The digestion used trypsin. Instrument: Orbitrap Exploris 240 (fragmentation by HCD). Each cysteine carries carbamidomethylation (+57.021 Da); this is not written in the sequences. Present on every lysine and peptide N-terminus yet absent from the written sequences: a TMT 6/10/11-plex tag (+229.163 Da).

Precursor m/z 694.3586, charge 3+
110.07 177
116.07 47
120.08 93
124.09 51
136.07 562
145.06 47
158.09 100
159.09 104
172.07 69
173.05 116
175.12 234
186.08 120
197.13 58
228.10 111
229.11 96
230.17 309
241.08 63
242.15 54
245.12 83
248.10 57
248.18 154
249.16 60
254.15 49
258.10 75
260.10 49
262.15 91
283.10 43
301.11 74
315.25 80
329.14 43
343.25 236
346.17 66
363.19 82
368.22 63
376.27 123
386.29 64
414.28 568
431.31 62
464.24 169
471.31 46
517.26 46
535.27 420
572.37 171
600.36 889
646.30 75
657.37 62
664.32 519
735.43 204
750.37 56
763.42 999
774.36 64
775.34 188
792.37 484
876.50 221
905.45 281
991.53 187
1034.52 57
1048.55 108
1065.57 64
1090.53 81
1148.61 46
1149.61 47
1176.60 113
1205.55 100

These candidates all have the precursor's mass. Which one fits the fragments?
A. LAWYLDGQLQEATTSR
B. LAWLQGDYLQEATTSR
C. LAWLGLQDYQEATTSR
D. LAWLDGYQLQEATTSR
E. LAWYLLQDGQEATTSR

Choice A (LAWYLDGQLQEATTSR). Per candidate, the matched b and y ions number 17 for A, 11 for B, 10 for C, 13 for D and 13 for E.

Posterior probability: 99%
Fragment assignments:
175.12	y1
262.15	y2
363.19	y3
464.24	y4
535.27	y5
664.32	y6
792.37	y7
905.45	y8
1090.53	y10
1205.55	y11
343.25	b1
414.28	b2
600.36	b3
763.42	b4
876.50	b5
991.53	b6
1048.55	b7
1176.60	b8
158.09	y1-NH3
245.12	y2-NH3
346.17	y3-NH3
646.30	y6-H2O
774.36	y7-H2O
775.34	y7-NH3
315.25	a1
386.29	a2
572.37	a3
735.43	a4
1148.61	a8
145.06	int. DG-CO
173.05	int. DG
186.08	int. GQ
229.11	int. LD
242.15	int. QL
258.10	int. QE
301.11	int. DGQ
329.14	int. QEA
136.07	immonium Y
159.09	immonium W
230.17	cleaved tag
1149.61	a8 isotope